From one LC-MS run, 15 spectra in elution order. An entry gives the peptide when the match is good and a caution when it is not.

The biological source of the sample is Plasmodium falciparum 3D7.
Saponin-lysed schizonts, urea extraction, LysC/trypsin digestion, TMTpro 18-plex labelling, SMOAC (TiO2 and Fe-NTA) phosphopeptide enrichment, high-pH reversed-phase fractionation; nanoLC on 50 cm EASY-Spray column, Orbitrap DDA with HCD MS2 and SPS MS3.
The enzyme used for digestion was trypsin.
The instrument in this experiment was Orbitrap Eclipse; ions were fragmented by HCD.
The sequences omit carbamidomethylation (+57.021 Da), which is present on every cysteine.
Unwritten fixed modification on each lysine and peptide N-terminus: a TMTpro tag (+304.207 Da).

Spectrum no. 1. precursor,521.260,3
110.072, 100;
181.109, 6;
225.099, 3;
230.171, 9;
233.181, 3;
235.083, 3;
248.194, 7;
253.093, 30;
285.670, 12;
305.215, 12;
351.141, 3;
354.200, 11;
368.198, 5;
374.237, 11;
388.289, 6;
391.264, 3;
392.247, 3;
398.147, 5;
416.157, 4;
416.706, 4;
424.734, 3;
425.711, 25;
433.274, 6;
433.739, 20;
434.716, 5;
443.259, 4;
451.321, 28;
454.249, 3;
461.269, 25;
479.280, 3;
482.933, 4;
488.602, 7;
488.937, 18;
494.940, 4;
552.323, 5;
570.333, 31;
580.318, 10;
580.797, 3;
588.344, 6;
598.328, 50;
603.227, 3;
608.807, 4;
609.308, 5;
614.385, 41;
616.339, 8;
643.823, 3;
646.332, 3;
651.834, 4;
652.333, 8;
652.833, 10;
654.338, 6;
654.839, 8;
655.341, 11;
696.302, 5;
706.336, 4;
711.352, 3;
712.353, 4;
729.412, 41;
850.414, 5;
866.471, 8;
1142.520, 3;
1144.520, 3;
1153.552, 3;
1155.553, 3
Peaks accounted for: y1 = 451.321 | y2 = 614.385 | y3 = 729.412 | y4 = 866.471 | y4^2 = 433.739 | b1 = 392.247 | b3 = 696.302 | y4-H2O^2 = 424.734 | b2-H3PO4 = 461.269 | b3-H3PO4 = 598.328 | b4-H3PO4^2 = 368.198 | b5-H3PO4 = 850.414 | b5-H3PO4^2 = 425.711 | prec-H3PO4^3 = 488.602 | int. HD-CO = 225.099 | int. HD = 253.093 | int. HDY = 416.157 | imm. H = 110.072 | cleaved tag = 305.215
Interpretation: SS[+79.9663]HHDYK (prob. 90%) / S[+79.9663]SHHDYK (prob. 10%)
Protein match: Uncharacterized protein (PF3D7_1344700, A0A5K1K8X4)

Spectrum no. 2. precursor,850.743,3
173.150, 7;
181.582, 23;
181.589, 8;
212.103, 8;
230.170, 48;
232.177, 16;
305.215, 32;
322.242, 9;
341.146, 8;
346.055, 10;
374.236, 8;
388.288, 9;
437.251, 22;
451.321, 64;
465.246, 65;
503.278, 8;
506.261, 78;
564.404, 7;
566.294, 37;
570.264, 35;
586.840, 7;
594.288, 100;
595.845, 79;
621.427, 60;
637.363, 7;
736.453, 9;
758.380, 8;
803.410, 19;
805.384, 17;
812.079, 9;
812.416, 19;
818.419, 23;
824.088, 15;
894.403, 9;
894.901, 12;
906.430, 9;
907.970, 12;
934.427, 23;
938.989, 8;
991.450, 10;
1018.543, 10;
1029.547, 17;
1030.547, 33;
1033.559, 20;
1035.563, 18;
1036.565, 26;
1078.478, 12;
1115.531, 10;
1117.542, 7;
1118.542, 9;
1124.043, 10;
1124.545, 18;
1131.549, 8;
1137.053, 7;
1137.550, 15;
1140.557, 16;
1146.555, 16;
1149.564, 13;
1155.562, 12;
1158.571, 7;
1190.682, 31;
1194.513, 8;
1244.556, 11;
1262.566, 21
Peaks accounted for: y1 = 451.321 | y2 = 564.404 | y3 = 621.427 | y4 = 736.453 | y8 = 1190.682 | y8^2 = 595.845 | b1 = 465.246 | b2 = 594.288 | b4 = 805.384 | b5 = 934.427 | b6 = 991.450 | b7 = 1078.478 | y8-H2O^2 = 586.840 | y9-H3PO4^2 = 637.363 | b9-H3PO4 = 1262.566 | a1 = 437.251 | a2 = 566.294 | a5 = 906.430 | int. PN = 212.103 | int. EPN = 341.146 | int. PSRND = 570.264 | cleaved tag = 305.215
Interpretation: CEPNEGSTT[+79.9663]PSRNDGIK (prob. 95%)
Protein match: SNF2 helicase, putative (PF3D7_0624600, C6KT82)

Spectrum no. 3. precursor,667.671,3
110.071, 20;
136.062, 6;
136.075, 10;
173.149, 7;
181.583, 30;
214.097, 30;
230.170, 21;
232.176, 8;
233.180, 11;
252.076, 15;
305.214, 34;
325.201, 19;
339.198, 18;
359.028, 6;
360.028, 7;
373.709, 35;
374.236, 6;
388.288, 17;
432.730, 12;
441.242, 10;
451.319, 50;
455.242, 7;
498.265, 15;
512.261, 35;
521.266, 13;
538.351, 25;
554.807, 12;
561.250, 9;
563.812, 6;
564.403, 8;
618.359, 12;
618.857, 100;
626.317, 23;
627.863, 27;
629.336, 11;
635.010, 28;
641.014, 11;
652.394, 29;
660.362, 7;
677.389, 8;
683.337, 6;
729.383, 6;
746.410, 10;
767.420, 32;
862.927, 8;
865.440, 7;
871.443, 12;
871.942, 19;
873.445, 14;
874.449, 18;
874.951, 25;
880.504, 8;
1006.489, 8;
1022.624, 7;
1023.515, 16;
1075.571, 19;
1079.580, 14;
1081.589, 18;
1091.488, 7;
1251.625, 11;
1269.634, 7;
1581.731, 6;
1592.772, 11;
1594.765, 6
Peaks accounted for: y1 = 451.319 | y2 = 538.351 | y3 = 652.394 | y4 = 767.420 | y5 = 880.504 | b3 = 677.389 | b3^2 = 339.198 | b6^2 = 561.250 | b3-NH3 = 660.362 | b4-H3PO4 = 746.410 | b4-H3PO4^2 = 373.709 | b5-H3PO4^2 = 455.242 | b6-H3PO4 = 1023.515 | b6-H3PO4^2 = 512.261 | b8-H3PO4 = 1251.625 | b8-H3PO4^2 = 626.317 | b9-H3PO4^2 = 683.337 | prec-H3PO4^3 = 635.010 | imm. Y = 136.075 | cleaved tag = 305.214
Interpretation: RSES[+79.9663]YNIDNSK (prob. 99%)
Protein match: Chloroquine resistance marker protein (PF3D7_1343800, C0H5G6)

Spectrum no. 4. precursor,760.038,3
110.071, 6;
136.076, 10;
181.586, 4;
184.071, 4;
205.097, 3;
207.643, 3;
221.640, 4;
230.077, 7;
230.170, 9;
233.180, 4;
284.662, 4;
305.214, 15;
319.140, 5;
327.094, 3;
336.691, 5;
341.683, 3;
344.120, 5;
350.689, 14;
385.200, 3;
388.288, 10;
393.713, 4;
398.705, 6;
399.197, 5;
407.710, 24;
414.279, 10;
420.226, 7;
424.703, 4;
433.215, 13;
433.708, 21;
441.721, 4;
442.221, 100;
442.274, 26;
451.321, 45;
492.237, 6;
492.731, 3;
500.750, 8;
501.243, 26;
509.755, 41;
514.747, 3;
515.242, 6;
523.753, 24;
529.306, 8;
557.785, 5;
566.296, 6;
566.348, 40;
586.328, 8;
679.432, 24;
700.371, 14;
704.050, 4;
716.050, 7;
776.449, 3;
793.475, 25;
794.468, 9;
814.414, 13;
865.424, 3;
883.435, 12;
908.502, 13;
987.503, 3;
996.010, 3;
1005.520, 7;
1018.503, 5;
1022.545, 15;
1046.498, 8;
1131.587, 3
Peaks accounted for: y1 = 451.321 | y2 = 566.348 | y3 = 679.432 | y4 = 793.475 | b1 = 442.274 | b1^2 = 221.640 | b2 = 529.306 | b3 = 586.328 | b4 = 700.371 | b4^2 = 350.689 | b5 = 814.414 | b5^2 = 407.710 | y4-NH3 = 776.449 | b3-H2O^2 = 284.662 | b4-H2O^2 = 341.683 | b5-H2O^2 = 398.705 | b5-NH3^2 = 399.197 | b6-H3PO4 = 883.435 | b6-H3PO4^2 = 442.221 | b7-H3PO4 = 1046.498 | b7-H3PO4^2 = 523.753 | b13-H3PO4^2 = 865.424 | a1 = 414.279 | imm. H = 110.071 | imm. Y = 136.076 | cleaved tag = 305.214
Interpretation: HSGNNS[+79.9663]YINNNLDK (prob. 90%)
Protein match: Major facilitator superfamily-related transporter, putative (PF3D7_0614300, C6KSY4)

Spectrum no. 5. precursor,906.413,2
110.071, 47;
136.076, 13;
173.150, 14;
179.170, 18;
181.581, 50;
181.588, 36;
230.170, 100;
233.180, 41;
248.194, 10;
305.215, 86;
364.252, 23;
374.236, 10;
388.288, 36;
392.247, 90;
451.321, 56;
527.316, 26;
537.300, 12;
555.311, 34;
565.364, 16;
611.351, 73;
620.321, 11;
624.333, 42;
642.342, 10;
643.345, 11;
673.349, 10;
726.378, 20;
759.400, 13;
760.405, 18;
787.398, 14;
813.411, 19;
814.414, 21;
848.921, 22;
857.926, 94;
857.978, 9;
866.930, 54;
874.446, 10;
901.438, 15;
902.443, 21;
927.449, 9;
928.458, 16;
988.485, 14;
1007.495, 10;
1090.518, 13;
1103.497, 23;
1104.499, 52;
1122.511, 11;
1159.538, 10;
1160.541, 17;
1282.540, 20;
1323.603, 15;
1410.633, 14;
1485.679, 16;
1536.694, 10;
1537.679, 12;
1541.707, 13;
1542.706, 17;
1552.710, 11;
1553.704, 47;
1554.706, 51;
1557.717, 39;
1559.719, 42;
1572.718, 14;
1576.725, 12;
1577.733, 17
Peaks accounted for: y1 = 451.321 | y2 = 611.351 | y3 = 726.378 | y4 = 813.411 | y5 = 927.449 | y6 = 1090.518 | b1 = 392.247 | b2 = 555.311 | y7-H3PO4 = 1159.538 | b2-H2O = 537.300 | b3-H3PO4 = 624.333 | b4-H3PO4 = 787.398 | b5-H3PO4 = 901.438 | b7-H3PO4 = 1103.497 | a1 = 364.252 | a2 = 527.316 | imm. Y = 136.076 | cleaved tag = 305.215
Interpretation: SYS[+79.9663]YNSDCK (prob. 99%)
Protein match: Uncharacterized protein (PF3D7_0930800, C0H577)

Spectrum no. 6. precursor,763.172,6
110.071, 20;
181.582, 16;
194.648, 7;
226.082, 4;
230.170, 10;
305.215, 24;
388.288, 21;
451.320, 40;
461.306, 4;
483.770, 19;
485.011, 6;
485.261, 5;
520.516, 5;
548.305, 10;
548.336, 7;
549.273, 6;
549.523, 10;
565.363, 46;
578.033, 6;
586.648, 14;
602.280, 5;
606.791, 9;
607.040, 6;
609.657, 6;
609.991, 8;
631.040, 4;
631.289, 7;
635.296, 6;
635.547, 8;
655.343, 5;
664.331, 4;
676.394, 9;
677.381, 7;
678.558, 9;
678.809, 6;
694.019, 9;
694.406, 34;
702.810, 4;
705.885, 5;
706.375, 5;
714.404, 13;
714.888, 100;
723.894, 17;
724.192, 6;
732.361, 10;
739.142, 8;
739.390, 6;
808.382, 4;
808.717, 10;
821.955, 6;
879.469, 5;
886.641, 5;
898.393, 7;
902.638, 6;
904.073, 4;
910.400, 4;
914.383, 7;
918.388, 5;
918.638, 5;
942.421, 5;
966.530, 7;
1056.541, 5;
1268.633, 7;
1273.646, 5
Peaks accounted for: y1 = 451.320 | y2 = 565.363 | y3 = 694.406 | b5 = 966.530 | b5^2 = 483.770 | b8^2 = 821.955 | b8^3 = 548.305 | b9^2 = 879.469 | b9^3 = 586.648 | b17^3 = 898.393 | y2-NH3 = 548.336 | y3-H2O = 676.394 | y3-NH3 = 677.381 | imm. H = 110.071 | cleaved tag = 305.215
Interpretation: RNIYDEKDDS[+79.9663]HDDNDDGDNM[+15.9949]ENHM[+15.9949]NGIENK (prob. 90%)
Protein match: U5 small nuclear ribonucleoprotein component, putative (PF3D7_1003800, Q8IJZ9)

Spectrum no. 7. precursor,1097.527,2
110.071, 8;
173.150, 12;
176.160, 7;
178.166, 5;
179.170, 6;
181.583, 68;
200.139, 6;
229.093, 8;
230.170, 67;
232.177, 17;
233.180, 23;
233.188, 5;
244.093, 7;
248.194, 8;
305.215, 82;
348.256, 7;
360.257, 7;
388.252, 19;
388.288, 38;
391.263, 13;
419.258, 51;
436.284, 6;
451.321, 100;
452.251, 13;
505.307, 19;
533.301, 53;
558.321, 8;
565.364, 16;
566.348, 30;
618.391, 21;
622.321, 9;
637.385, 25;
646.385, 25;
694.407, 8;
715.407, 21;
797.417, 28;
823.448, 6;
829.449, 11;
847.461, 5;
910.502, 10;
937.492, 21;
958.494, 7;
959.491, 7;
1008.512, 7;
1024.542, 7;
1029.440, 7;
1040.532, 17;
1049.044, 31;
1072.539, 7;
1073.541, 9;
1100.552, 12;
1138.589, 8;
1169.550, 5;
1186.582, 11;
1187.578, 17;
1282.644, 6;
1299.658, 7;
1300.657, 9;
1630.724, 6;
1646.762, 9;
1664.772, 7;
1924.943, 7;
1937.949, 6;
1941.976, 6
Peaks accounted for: y1 = 451.321 | y2 = 566.348 | y3 = 637.385 | y4 = 797.417 | y5 = 910.502 | y6 = 1024.542 | y7 = 1138.589 | b1 = 419.258 | b2 = 533.301 | b3 = 646.385 | b4-H3PO4 = 715.407 | b5-H3PO4 = 829.449 | b6-H3PO4 = 958.494 | b7-H3PO4 = 1072.539 | b8-H3PO4 = 1186.582 | b9-H3PO4 = 1299.658 | a1 = 391.263 | a2 = 505.307 | a3 = 618.391 | int. NN = 229.093 | int. NE = 244.093 | cleaved tag = 305.215 | b6-H3PO4 13C = 959.491 | b7-H3PO4 13C = 1073.541 | b9-H3PO4 13C = 1300.657
Interpretation: NNLS[+79.9663]NENNLCADK (prob. 99%)
Protein match: Putative histone-lysine N-methyltransferase 1 (SET1, C6KTD2)

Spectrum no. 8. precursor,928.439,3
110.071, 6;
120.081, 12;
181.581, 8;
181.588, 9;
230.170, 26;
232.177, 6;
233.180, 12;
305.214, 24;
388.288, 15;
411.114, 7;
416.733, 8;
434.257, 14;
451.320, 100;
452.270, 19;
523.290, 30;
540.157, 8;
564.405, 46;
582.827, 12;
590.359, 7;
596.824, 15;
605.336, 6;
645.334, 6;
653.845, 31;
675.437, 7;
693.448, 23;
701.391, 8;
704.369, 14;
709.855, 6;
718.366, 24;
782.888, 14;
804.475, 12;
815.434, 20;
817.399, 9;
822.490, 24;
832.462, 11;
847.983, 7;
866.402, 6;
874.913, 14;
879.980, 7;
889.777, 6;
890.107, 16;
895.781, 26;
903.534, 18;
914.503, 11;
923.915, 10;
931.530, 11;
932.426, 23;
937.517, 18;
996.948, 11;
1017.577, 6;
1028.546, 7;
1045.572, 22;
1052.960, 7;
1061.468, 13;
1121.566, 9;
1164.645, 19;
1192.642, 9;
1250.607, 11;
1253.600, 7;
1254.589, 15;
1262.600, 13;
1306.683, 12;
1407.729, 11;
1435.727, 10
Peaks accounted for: y1 = 451.320 | y2 = 564.405 | y3 = 693.448 | y4 = 822.490 | y5 = 937.517 | b1 = 434.257 | b2 = 590.359 | b4 = 832.462 | b4^2 = 416.733 | b5 = 931.530 | b6 = 1045.572 | b6^2 = 523.290 | b7 = 1192.642 | b7^2 = 596.824 | b8 = 1306.683 | b8^2 = 653.845 | b9 = 1435.727 | b9^2 = 718.366 | b10^2 = 782.888 | y3-H2O = 675.437 | y4-H2O = 804.475 | y7-H3PO4 = 1121.566 | y8-H3PO4 = 1250.607 | b3-NH3 = 701.391 | b4-NH3 = 815.434 | b5-NH3 = 914.503 | b6-NH3 = 1028.546 | b8-NH3^2 = 645.334 | b9-NH3^2 = 709.855 | b11-H3PO4^2 = 817.399 | b12-H3PO4^2 = 874.913 | b13-H3PO4^2 = 932.426 | b14-H3PO4^2 = 996.948 | b15-H3PO4^2 = 1061.468 | a5 = 903.534 | a6 = 1017.577 | a7 = 1164.645 | a9 = 1407.729 | prec-H3PO4^3 = 895.781 | imm. F = 120.081 | cleaved tag = 305.214
Interpretation: ERQNVNFNEES[+79.9663]DDEELK (prob. 99%)
Protein match: Vacuolar-sorting protein SNF7, putative (PF3D7_1243500, A0A144A0N0)

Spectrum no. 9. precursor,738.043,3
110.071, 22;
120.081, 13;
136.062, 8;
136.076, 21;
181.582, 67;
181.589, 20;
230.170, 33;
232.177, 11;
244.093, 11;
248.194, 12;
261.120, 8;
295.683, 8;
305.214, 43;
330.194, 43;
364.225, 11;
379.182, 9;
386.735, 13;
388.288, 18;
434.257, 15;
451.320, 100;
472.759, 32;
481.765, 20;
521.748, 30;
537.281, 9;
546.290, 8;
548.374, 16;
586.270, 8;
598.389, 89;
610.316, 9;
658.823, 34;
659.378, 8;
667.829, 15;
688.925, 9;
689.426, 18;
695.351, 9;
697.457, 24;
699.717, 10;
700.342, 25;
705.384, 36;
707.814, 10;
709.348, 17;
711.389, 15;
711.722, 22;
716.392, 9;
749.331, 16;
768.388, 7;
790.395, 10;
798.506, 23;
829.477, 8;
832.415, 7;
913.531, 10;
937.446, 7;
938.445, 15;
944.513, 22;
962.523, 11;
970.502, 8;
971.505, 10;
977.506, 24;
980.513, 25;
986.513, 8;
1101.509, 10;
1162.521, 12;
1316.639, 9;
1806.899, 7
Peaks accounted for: y1 = 451.320 | y2 = 598.389 | y3 = 697.457 | y4 = 798.506 | y5 = 913.531 | b1 = 434.257 | b2^2 = 295.683 | b3^2 = 379.182 | b6^2 = 521.748 | b7^2 = 586.270 | b9^2 = 707.814 | b3-H3PO4 = 659.378 | b3-H3PO4^2 = 330.194 | b4-H3PO4^2 = 386.735 | b6-H3PO4 = 944.513 | b6-H3PO4^2 = 472.759 | b7-H3PO4^2 = 537.281 | b9-H3PO4 = 1316.639 | b9-H3PO4^2 = 658.823 | b10-H3PO4^2 = 709.348 | b10-H2O^2 = 749.331 | b12-H3PO4^2 = 832.415 | prec-H3PO4^3 = 705.384 | int. QD = 244.093 | imm. F = 120.081 | cleaved tag = 305.214
Interpretation: ERS[+79.9663]IGDEQDTVFK (prob. 99%)
Protein match: Uncharacterized protein (PF3D7_1122500, Q8IIE1)

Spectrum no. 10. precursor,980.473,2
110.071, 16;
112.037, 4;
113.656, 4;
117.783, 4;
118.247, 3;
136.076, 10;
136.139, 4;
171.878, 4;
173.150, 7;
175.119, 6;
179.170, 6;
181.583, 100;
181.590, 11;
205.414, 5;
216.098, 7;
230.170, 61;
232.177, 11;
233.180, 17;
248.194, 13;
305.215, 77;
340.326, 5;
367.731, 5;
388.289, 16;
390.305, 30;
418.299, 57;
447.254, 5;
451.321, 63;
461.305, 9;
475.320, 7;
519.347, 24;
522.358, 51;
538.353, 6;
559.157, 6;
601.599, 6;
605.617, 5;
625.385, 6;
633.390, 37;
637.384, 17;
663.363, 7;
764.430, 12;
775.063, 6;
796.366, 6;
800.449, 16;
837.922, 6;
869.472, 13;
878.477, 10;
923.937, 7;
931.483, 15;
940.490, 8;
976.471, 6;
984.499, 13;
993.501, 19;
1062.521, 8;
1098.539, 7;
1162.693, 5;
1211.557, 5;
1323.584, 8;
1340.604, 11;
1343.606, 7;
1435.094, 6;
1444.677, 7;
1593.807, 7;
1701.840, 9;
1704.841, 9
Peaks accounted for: y1 = 451.321 | y2 = 522.358 | y3 = 637.384 | y4 = 800.449 | b1 = 418.299 | b2 = 519.347 | b3 = 633.390 | b4 = 764.430 | b5 = 878.477 | b6 = 993.501 | y5-H3PO4 = 869.472 | y6-H3PO4 = 984.499 | y7-H3PO4 = 1098.539 | y10-H3PO4 = 1444.677 | b6-NH3 = 976.471 | b7-H3PO4 = 1062.521 | b9-H3PO4 = 1340.604 | a1 = 390.305 | prec-H3PO4^2 = 931.483 | int. TN = 216.098 | imm. Y = 136.076 | cleaved tag = 305.215
Interpretation: LTNMNDS[+79.9663]YDAK (prob. 99%)
Protein match: Ring-exported protein 2 (PF3D7_0936000, Q8I2G0)

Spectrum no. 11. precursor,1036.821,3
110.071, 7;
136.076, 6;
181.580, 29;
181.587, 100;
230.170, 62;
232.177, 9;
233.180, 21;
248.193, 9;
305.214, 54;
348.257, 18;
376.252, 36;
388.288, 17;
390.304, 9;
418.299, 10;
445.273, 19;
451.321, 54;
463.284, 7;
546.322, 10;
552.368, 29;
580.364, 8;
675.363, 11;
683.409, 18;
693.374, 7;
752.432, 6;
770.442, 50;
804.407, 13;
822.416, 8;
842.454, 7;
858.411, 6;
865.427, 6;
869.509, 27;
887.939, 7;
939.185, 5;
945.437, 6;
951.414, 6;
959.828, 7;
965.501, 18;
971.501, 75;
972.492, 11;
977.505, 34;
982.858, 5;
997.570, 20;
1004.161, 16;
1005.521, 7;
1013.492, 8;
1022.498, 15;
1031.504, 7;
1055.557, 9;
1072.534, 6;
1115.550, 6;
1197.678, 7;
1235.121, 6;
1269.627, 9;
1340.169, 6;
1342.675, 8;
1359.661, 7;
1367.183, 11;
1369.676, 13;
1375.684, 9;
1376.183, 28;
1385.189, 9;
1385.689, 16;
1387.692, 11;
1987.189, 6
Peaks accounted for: y1 = 451.321 | y2 = 552.368 | y3 = 683.409 | y4 = 770.442 | y5 = 869.509 | y6 = 997.570 | y8 = 1197.678 | b1 = 376.252 | b2 = 463.284 | b4 = 693.374 | b5 = 822.416 | y4-H2O = 752.432 | b2-H2O = 445.273 | b3-H2O = 546.322 | b4-H2O = 675.363 | b5-H2O = 804.407 | a1 = 348.257 | prec-H3PO4^3 = 1004.161 | cleaved tag = 305.214
Interpretation: ASTEEVS[+79.9663]QERS[+79.9663]ENSIQVSMTK (prob. 35%) / AST[+79.9663]EEVS[+79.9663]QERSENSIQVSMTK (prob. 35%) / AST[+79.9663]EEVSQERS[+79.9663]ENSIQVSMTK (prob. 5%) / ASTEEVS[+79.9663]QERSENS[+79.9663]IQVSMTK (prob. 5%)
Protein match: Endonuclease ALBA3 (ALBA3, Q8IJX8)

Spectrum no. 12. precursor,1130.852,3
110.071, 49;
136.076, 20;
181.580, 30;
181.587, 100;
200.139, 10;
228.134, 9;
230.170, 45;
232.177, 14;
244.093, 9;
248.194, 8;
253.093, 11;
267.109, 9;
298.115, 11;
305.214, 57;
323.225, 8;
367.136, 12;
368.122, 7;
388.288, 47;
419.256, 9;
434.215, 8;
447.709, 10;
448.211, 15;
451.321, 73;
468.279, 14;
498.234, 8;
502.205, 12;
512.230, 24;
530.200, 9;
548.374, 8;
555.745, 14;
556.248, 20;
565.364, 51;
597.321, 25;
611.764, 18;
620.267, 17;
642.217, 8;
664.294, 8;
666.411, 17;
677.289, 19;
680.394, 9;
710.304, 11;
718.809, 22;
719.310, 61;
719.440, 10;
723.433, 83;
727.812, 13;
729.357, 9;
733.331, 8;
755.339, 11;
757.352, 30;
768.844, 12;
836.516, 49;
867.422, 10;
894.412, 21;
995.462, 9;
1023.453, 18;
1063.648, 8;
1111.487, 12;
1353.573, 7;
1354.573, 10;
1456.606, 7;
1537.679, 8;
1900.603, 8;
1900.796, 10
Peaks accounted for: y1 = 451.321 | y2 = 565.364 | y3 = 666.411 | y4 = 723.433 | y5 = 836.516 | y7 = 1063.648 | b1 = 468.279 | b2 = 597.321 | b3 = 757.352 | b4 = 894.412 | b4^2 = 447.709 | b5 = 1023.453 | b5^2 = 512.230 | b6^2 = 555.745 | b7^2 = 620.267 | b8 = 1353.573 | b8^2 = 677.289 | b9^2 = 727.812 | b9-H2O^2 = 718.809 | b20-NH3^2 = 1354.573 | a3 = 729.357 | a5 = 995.462 | int. NI-CO = 200.139 | int. NI = 228.134 | int. EN = 244.093 | int. HE = 267.109 | int. TVS[+79.9663] = 368.122 | imm. H = 110.071 | imm. Y = 136.076 | cleaved tag = 305.214 | b6^2 13C = 556.248
Interpretation: YECHESENTVS[+79.9663]SNNYENIIGTNK (prob. 30%) / YECHESENTVSS[+79.9663]NNYENIIGTNK (prob. 25%) / YECHESENTVSSNNY[+79.9663]ENIIGTNK (prob. 25%) / YECHESENT[+79.9663]VSSNNYENIIGTNK (prob. 20%)
Protein match: Tubby domain-containing protein, putative (PF3D7_1406100, Q8IM33)

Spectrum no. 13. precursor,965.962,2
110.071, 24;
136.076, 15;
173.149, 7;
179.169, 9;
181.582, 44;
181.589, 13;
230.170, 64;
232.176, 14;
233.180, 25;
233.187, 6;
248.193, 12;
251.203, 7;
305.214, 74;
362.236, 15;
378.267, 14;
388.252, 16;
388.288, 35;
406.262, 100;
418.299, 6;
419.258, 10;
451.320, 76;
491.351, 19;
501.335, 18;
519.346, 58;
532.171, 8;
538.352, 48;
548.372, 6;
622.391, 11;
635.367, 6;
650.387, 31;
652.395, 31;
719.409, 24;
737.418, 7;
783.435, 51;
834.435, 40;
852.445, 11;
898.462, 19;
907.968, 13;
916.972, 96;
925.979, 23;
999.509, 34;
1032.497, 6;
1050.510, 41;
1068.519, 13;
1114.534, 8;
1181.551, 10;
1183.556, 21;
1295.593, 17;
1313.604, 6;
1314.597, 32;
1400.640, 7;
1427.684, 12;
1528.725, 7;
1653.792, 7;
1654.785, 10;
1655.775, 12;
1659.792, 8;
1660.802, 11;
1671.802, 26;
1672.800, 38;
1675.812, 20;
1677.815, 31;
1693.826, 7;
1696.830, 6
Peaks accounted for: y1 = 451.320 | y2 = 538.352 | y3 = 652.395 | y4 = 783.435 | y5 = 898.462 | y6 = 999.509 | y7 = 1114.534 | b1 = 406.262 | b2 = 519.346 | b3 = 650.387 | y3-NH3 = 635.367 | y8-H3PO4 = 1183.556 | y9-H3PO4 = 1314.597 | y10-H3PO4 = 1427.684 | b2-H2O = 501.335 | b4-H3PO4 = 719.409 | b5-H3PO4 = 834.435 | b7-H3PO4 = 1050.510 | b8-H3PO4 = 1181.551 | b9-H3PO4 = 1295.593 | a1 = 378.267 | a2 = 491.351 | a3 = 622.391 | prec-H3PO4^2 = 916.972 | cleaved tag = 305.214
Interpretation: TIMS[+79.9663]DTDMNSK (prob. 85%) / TIMSDT[+79.9663]DMNSK (prob. 10%)
Protein match: Zinc finger protein, putative (PF3D7_0420000, Q8I1N9)

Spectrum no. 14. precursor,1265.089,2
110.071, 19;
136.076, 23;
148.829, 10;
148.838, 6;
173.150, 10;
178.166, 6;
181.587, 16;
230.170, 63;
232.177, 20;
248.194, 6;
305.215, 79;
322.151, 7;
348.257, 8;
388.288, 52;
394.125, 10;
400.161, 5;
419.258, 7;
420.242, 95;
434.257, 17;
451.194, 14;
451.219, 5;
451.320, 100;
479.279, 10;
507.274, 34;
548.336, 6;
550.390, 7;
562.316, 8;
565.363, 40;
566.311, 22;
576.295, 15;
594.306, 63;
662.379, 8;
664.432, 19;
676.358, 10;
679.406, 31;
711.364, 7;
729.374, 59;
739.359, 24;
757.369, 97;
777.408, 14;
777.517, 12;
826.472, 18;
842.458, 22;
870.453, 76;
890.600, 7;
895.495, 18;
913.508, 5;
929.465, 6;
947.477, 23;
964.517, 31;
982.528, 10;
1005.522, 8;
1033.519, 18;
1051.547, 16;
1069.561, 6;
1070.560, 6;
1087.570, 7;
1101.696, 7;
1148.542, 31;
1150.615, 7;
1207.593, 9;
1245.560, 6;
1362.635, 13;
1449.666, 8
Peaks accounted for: y1 = 451.320 | y2 = 565.363 | y3 = 679.406 | y4 = 826.472 | y5 = 913.508 | b1 = 420.242 | b2 = 507.274 | b3 = 594.306 | b4 = 757.369 | b5 = 870.453 | b6 = 1033.519 | b7 = 1148.542 | b9 = 1362.635 | b10 = 1449.666 | y2-NH3 = 548.336 | y3-NH3 = 662.379 | y5-H2O = 895.495 | y6-H3PO4 = 982.528 | y7-H3PO4 = 1069.561 | b3-H2O = 576.295 | b4-H2O = 739.359 | b8-H2O = 1245.560 | a2 = 479.279 | a3 = 566.311 | a4 = 729.374 | a5 = 842.458 | a6 = 1005.522 | int. YDD = 394.125 | int. SSYL = 451.219 | imm. Y = 136.076 | cleaved tag = 305.215 | y7-H3PO4 13C = 1070.560
Interpretation: DSSYLYDDVSS[+79.9663]SFNNK (prob. 60%) / DSSYLYDDVSSS[+79.9663]FNNK (prob. 35%)
Protein match: Uncharacterized protein (PF3D7_0307700, O97255)

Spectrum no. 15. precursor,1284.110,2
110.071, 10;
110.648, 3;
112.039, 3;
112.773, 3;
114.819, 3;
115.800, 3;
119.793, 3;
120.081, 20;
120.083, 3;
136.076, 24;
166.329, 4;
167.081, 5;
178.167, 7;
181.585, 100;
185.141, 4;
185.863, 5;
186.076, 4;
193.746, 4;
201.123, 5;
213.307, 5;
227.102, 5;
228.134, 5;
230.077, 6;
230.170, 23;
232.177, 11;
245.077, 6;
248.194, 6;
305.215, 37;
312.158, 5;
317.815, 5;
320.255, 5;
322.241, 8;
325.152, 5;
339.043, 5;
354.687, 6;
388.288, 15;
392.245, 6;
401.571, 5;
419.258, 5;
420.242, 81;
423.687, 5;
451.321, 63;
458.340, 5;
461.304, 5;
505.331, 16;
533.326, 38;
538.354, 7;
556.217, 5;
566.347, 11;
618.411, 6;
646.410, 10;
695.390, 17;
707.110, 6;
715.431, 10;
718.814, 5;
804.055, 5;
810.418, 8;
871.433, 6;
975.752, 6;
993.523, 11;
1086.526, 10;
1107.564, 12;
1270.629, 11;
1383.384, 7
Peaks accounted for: y1 = 451.321 | y2 = 566.347 | y3 = 695.390 | y4 = 810.418 | y6 = 1086.526 | b1 = 420.242 | b2 = 533.326 | b3 = 646.410 | b4-H3PO4 = 715.431 | b6-H3PO4 = 993.523 | b7-H3PO4 = 1107.564 | b8-H3PO4 = 1270.629 | a1 = 392.245 | a2 = 505.331 | a3 = 618.411 | int. DN = 230.077 | int. ED = 245.077 | imm. F = 120.081 | imm. Y = 136.076 | cleaved tag = 305.215
Interpretation: DIIS[+79.9663]YDNYIFEDEDK (prob. 99%)
Protein match: Ubiquitin carboxyl-terminal hydrolase 1, putative (PF3D7_0104300, Q8I296)